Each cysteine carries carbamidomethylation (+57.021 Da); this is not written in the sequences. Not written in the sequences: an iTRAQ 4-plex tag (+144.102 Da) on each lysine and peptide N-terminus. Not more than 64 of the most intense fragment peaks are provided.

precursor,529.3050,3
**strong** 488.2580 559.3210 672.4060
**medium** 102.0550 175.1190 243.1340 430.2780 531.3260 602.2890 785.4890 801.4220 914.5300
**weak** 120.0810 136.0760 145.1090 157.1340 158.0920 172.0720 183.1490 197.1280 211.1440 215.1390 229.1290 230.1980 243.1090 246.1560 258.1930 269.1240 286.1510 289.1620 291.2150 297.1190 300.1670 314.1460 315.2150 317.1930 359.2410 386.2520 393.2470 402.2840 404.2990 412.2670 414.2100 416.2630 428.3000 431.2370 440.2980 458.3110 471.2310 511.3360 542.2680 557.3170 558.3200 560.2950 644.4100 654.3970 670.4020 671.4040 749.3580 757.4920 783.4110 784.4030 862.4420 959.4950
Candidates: {"LTAEILELAGNAAR": "99%"}
Modified residues: only the fixed ones
Error: -1.6 ppm
Share of listed intensity explained: 81%
Observed mass: 1584.893 Da
Termini: one end was not made by the enzyme
Peak identities: [(102.0550, "imm(E)"), (145.1090, "tag ion"), (158.0920, "y1-NH3"), (172.0720, "int(GN)"), (175.1190, "y1"), (215.1390, "int(EI-CO)"), (229.1290, "y2-NH3"), (230.1980, "a1"), (243.1090, "int(AGN)"), (243.1340, "int(EI)"), (246.1560, "y2"), (258.1930, "b1"), (300.1670, "y3-NH3"), (314.1460, "int(AGNA)"), (317.1930, "y3"), (359.2410, "b2"), (402.2840, "a3"), (412.2670, "b3-H2O"), (414.2100, "y4-NH3"), (430.2780, "b3"), (431.2370, "y4"), (471.2310, "y5-NH3"), (488.2580, "y5"), (531.3260, "a4"), (542.2680, "y6-NH3"), (559.3210, "b4"), (644.4100, "a5"), (654.3970, "b5-H2O"), (672.4060, "b5"), (757.4920, "a6"), (783.4110, "y8-H2O"), (785.4890, "b6"), (801.4220, "y8"), (914.5300, "b7")]

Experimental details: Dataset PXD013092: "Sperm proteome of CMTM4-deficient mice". In terms of species, the sample is from Mus musculus. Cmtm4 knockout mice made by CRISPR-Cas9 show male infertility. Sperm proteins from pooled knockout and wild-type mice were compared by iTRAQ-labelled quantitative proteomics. Sample conditions: material: sperm; itraq mix: Cmtm4 knockout and wild type. Digest: trypsin. MS used: Q Exactive.